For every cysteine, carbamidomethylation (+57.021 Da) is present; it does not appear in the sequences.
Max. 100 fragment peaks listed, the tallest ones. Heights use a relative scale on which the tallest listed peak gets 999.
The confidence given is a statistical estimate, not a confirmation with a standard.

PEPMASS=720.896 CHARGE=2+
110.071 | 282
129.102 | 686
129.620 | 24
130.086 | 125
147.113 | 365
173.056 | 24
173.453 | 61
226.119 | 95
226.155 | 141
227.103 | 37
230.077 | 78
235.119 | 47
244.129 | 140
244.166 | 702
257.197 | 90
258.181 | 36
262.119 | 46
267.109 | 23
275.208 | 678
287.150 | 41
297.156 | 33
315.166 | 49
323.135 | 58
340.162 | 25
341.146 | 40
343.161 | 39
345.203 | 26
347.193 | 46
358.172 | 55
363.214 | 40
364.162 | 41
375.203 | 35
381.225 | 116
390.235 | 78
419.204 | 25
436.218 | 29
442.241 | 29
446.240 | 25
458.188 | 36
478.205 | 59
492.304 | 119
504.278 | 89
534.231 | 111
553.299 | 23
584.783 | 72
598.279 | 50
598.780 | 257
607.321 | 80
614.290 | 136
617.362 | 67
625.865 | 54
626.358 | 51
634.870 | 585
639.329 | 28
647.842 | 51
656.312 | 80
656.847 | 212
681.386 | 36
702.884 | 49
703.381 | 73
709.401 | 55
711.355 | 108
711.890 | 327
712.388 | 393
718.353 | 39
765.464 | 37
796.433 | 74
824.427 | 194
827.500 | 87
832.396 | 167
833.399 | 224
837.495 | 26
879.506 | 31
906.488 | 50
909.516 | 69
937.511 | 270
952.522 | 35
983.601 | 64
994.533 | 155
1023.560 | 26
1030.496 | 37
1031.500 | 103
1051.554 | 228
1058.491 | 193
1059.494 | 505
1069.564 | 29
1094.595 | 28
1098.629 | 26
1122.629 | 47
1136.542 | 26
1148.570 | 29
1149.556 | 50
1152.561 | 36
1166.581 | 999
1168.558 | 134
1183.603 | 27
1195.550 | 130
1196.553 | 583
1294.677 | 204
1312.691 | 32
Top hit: GDGLDRPILNDKK [very high, 99%]
Modifications: none
Molecular formula: C61H105N19O21
Theoretical neutral mass: 1439.7732 Da
Matched intensity: 53%
Bond coverage: 10 of 12
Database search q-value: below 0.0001
Taxon: Sulfurospirillum multivorans
Observed mass: 1439.777 Da
Order not shown by the fragments: G1-D2, P7-I8
Interpreted peaks:
- 129.102: y1-18
- 130.086: y1-17
- 147.113: y1
- 173.056: b2
- 230.077: b3
- 244.129: DK internal
- 257.197: y2-18
- 258.181: y2-17
- 275.208: y2
- 315.166: a4
- 343.161: b4
- 358.172: NDK internal
- 390.235: y3
- 442.241: GLDR internal
- 458.188: b5
- 492.304: y8(2+)
- 504.278: y4
- 553.299: PILND internal
- 614.290: b6
- 617.362: y5
- 625.865: y11-18(2+)
- 626.358: y11-17(2+)
- 634.870: y11(2+)
- 639.329: b12-17(2+)
- 647.842: b12(2+)
- 711.890: parent-18(2+)
- 712.388: parent-17(2+)
- 796.433: a8
- 824.427: b8
- 827.500: y7
- 909.516: a9
- 937.511: b9
- 983.601: y8
- 1023.560: a10
- 1051.554: b10
- 1098.629: y9
- 1148.570: b11-18
- 1149.556: b11-17
- 1166.581: b11
- 1294.677: b12
Apparently also in the isolation window: FRDDALNPEHPK (2+, m/z 719.86): y2 244.166, y3 381.225, b3 419.204, b4 534.231, y5 607.321, b6 718.353, b7 832.396, b9 1058.491, b10 1195.550

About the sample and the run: Species listed for the study: Sulfurospirillum multivorans and Sulfurospirillum cavolei NBRC 109482. Conditions of this sample: material: cells; extract: crude extract, short SDS gel cleanup. The digest was prepared with trypsin. Mass spectrometer Orbitrap Fusion, fragmentation HCD.